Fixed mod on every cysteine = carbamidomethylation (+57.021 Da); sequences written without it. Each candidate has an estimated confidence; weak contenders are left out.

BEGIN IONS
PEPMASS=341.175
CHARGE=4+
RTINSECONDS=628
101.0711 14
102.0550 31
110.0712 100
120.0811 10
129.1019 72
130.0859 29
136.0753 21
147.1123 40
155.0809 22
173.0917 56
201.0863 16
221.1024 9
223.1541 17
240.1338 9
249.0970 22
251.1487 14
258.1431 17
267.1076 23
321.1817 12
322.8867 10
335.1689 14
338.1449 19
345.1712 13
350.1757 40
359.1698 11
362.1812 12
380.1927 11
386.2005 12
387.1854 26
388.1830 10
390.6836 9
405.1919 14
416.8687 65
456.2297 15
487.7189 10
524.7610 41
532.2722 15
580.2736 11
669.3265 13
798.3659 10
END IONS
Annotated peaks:
- 147.1123: y1 +K
- 532.2722: y4 +EQQ
- 669.3265: y5 +H
- 335.1689: y5++
- 798.3659: y6 +E
- 456.2297: y7++ +I
- 524.7610: y8++ +H
- 350.1757: y8+++
- 416.8687: y10+++ +AE
- 129.1019: y1-H2O
- 130.0859: y1-NH3
- 258.1431: y2-NH3
- 386.2005: y3-NH3
- 390.6836: y6-H2O++
- 580.2736: y9-H2O++
- 173.0917: internal AE-CO
- 201.0863: internal AE
- 223.1541: internal HI-CO
- 249.0970: internal EH-H2O
- 251.1487: internal HI
- 267.1076: internal EH
- 338.1449: internal AEH
- 362.1812: internal EHI-H2O
- 380.1927: internal EHI
- 101.0711: imm(Q)
- 102.0550: imm(E)
- 110.0712: imm(H)
Best hit: LAEHIEHEQQK
Probability: 0.99
Bond coverage: 7 of 10; Observed mass: 1360.671 Da; Residues the ladder does not order: A2-E3, E8-Q10

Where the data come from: This one is from Homo sapiens. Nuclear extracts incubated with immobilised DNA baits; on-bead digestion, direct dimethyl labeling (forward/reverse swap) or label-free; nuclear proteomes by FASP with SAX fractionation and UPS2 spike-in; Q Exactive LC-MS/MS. Experimental condition: strain: K562; treatment: none (nuclear proteome); extract: nuclear extract, FASP digest; method: label-free, SAX fractionation; fraction: SAX pH 8. The digest was prepared with trypsin. The fragments were produced by HCD.